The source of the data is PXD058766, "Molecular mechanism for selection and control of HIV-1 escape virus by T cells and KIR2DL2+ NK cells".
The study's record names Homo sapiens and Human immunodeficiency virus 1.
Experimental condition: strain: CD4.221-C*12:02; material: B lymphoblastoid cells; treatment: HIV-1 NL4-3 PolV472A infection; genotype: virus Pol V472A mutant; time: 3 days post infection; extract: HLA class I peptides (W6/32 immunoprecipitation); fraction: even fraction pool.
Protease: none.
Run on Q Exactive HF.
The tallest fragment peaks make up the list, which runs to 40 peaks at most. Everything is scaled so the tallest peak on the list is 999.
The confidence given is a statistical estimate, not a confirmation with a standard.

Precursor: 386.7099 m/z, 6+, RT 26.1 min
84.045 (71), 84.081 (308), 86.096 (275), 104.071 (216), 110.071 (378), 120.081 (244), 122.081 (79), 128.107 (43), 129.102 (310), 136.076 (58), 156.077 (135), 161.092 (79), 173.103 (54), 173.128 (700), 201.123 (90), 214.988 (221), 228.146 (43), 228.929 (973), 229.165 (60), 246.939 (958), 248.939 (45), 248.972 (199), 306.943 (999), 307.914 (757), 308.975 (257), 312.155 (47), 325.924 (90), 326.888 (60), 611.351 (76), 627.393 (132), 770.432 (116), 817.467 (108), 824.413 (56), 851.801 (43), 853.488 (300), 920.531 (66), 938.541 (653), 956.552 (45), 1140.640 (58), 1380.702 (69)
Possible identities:
1) RAEQKDRQHTLKHFEHVR | 60%
Explained peaks: 824.413 y(6), 228.146 b(2), 84.045 immonium E-H2O, 84.081 immonium K-NH3, 86.096 immonium L/I, 110.071 immonium H, 120.081 immonium F